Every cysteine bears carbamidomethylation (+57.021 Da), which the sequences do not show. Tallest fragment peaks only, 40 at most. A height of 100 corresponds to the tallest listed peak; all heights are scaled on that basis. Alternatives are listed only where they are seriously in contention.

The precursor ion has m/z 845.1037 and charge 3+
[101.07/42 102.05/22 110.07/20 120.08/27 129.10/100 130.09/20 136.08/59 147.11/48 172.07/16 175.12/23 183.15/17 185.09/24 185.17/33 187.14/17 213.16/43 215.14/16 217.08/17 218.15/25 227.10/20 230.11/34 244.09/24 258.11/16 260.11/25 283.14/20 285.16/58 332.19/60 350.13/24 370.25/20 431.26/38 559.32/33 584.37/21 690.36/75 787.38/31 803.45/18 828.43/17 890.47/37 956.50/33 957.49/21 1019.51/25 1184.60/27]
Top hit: KIQTIENELDTTQESLMQVNAK
Confidence: confident, 99%
Competing matches: none found
Modified residues: none
Formula: C106H181N29O40S
Calculated monoisotopic mass: 2532.2741 Da
Precursor error: +6.0 ppm
Order not fixed by the main ion series: K1-Q3, T4-I5, E6-E8, L9-D10, T11-Q13
Peak labels:
mz,ion
147.11,y1
218.15,y2
332.19,y3
431.26,y4
559.32,y5
690.36,y6
803.45,y7
890.47,y8
1019.51,y9
370.25,b3
584.37,b5
956.50,b8
1184.60,b10
129.10,y1-H2O
130.09,y1-NH3
285.16,int. VNA
101.07,immonium Q
102.05,immonium E

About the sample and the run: Peptides were produced with trypsin as the protease. Fragmentation was carried out by HCD, with Q Exactive Plus as the instrument.